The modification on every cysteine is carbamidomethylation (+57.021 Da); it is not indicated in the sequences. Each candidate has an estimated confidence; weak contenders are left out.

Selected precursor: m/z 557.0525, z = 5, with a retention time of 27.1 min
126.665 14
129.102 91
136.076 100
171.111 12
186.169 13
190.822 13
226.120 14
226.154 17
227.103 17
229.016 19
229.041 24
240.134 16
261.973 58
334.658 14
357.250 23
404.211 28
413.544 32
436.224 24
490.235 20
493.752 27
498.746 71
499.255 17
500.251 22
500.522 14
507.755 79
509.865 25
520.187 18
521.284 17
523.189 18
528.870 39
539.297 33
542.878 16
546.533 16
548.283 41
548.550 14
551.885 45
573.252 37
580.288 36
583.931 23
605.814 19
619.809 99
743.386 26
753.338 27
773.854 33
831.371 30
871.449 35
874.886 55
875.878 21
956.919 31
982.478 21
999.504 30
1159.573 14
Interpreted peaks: 1159.57 = y_10; 580.29 = y_10^2; 773.85 = y_13^2 +EEE; 831.37 = y_14^2 +D; 874.89 = y_15^2 +S; 573.25 = b_5; 240.13 = b_2-H2O; 753.34 = b_7-H2O; 136.08 = immonium Y
Peptide matches:
1. KEGEEPTVYSDEEEPKDESARKND [60%]
Measured neutral mass: 2780.226 Da

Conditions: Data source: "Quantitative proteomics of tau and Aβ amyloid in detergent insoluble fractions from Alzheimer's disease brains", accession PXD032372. This sample is of Homo sapiens origin. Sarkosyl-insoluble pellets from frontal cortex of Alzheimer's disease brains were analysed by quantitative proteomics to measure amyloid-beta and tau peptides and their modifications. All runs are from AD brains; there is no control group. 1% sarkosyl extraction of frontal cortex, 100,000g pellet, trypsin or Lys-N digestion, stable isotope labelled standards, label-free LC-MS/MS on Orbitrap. The sample: material: frontal cortex; clinical group: Alzheimer's disease. Protease: Lys-N. The mass spectrometer used was Orbitrap Eclipse, with HCD as the fragmentation method.